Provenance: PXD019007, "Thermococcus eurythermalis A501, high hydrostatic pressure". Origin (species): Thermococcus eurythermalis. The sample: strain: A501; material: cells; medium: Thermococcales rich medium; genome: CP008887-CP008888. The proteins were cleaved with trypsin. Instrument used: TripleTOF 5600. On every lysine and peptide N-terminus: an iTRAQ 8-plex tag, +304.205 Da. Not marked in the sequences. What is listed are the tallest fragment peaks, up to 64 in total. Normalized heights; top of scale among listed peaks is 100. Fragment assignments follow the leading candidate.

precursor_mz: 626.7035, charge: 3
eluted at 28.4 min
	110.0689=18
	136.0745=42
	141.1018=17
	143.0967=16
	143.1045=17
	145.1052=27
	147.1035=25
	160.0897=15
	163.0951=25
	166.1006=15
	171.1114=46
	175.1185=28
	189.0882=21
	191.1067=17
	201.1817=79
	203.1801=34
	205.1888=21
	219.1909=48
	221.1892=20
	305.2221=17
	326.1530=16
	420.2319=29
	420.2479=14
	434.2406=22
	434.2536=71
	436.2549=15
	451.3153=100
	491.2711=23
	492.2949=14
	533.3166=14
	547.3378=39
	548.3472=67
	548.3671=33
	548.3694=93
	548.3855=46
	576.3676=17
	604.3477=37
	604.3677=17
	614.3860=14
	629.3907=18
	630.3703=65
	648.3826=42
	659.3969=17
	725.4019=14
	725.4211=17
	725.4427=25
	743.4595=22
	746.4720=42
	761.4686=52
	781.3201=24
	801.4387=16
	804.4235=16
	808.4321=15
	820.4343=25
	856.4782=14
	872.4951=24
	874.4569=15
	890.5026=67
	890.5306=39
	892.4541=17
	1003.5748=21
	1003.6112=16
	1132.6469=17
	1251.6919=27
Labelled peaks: 451.3153 y1, 548.3694 y2, 746.4720 y4, 434.2536 b1, 547.3378 b2, 648.3826 b3, 761.4686 b4, 890.5026 b5, 1003.6112 b6, 1132.6469 b7, 630.3703 b3-18, 743.4595 b4-18, 872.4951 b5-18
Top hit: ELTLELEPTPK - near certain, 99%
Precursor mass error: -4.5 ppm; Bond coverage: 9 of 10; Protein match: Coenzyme A biosynthesis bifunctional protein CoaBC (coaBC, A0A097QVM4); Protein positions: 303-313; Species: Thermococcus eurythermalis; Order not shown by the fragments: P8-T9